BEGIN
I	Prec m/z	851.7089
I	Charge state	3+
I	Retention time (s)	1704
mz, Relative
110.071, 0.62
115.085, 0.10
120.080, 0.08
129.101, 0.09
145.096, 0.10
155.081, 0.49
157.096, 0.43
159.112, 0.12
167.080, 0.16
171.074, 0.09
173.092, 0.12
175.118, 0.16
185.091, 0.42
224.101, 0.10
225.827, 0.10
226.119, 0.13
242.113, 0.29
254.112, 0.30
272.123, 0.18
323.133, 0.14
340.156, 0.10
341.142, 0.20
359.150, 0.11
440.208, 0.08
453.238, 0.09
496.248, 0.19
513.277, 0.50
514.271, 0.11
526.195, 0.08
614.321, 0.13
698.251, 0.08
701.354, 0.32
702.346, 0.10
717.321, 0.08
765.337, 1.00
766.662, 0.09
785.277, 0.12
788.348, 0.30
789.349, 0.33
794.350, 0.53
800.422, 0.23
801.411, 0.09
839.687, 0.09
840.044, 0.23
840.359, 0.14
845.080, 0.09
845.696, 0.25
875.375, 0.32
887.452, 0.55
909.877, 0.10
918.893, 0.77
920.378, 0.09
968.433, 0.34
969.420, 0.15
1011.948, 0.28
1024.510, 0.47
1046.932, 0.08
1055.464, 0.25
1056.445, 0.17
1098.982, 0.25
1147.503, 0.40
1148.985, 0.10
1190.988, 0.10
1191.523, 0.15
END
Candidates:
#1 ATSPSSSVSGDFDD[Dehydrated]GHHSVSTPGPSR | 0.40
#2 ATSPSSSVSGDFD[Dehydrated]DGHHSVSTPGPSR | 0.40
#3 something else | 0.20
Too few site-determining ions to place the modification firmly.
From protein: Protein polybromo-1 (PBRM1, Q86U86) | Residues: 8-33 | Protein's organism: Homo sapiens
Peak identities (best match):
* 175.118 = y1
* 513.277 = y5
* 614.321 = y6
* 701.354 = y7
* 800.422 = y8
* 887.452 = y9
* 1024.510 = y10
* 789.349 = y15++
* 875.375 = y17++
* 918.893 = y18++
* 968.433 = y19++
* 1011.948 = y20++
* 1055.464 = y21++
* 1098.982 = y22++
* 1147.503 = y23++
* 765.337 = y23+++
* 794.350 = y24+++
* 173.092 = b2
* 496.248 = y5-NH3
* 909.877 = y18-H2O++
* 1046.932 = y21-NH3++
* 155.081 = b2-H2O
* 242.113 = b3-H2O
* 145.096 = a2
* 845.696 = precursor-H2O+++
* 157.096 = int SP-CO
* 167.080 = int SP-H2O
* 185.091 = int SP
* 254.112 = int SPS-H2O
* 272.123 = int SPS
* 110.071 = Imm-H
* 120.080 = Imm-F

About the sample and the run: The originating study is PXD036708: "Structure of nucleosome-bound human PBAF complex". Sample organism: Homo sapiens. Structural study of the recombinant 13-subunit human PBAF chromatin remodeling complex bound to an in vitro acetylated nucleosome in the ADP-BeF3 state. Cross-linking mass spectrometry of the PBAF-nucleosome complex supported cryo-EM model building; the three runs are repeat injections of one cross-linked sample. The protein sample was treated with trypsin for digestion. Peptides were fragmented with HCD and the spectra were recorded on Q Exactive.